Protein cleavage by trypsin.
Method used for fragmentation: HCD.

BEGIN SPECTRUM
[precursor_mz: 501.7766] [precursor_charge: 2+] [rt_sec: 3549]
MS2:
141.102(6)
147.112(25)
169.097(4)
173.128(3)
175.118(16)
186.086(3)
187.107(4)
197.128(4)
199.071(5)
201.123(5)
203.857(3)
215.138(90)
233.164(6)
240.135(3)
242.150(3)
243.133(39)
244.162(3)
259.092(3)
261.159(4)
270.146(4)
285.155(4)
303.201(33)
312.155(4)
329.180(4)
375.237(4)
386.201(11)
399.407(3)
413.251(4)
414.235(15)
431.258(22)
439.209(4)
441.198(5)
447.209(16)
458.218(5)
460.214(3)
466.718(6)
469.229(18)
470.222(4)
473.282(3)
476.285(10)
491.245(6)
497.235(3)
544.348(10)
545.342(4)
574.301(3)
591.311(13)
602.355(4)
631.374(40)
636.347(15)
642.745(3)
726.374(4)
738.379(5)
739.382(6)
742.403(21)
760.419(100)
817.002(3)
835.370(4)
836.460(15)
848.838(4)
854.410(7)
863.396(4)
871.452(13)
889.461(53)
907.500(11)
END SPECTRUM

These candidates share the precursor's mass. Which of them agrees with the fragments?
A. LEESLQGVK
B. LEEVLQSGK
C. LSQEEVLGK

A.

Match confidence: confident, 99%
Ions assigned:
- y1, 147.112
- y3, 303.201
- y4, 431.258
- y5, 544.348
- y6, 631.374
- y7, 760.419
- y8, 889.461
- b2, 243.133
- y4-H2O, 413.251
- y4-NH3, 414.235
- y7-H2O, 742.403
- y8-H2O, 871.452
- b4-H2O, 441.198
- a2, 215.138
- internal SL-CO, 173.128
- internal QG, 186.086
- internal SL, 201.123
- internal LQ, 242.150
- internal EE, 259.092
- internal QGV, 285.155
- internal SLQ, 329.180
- internal SLQG, 386.201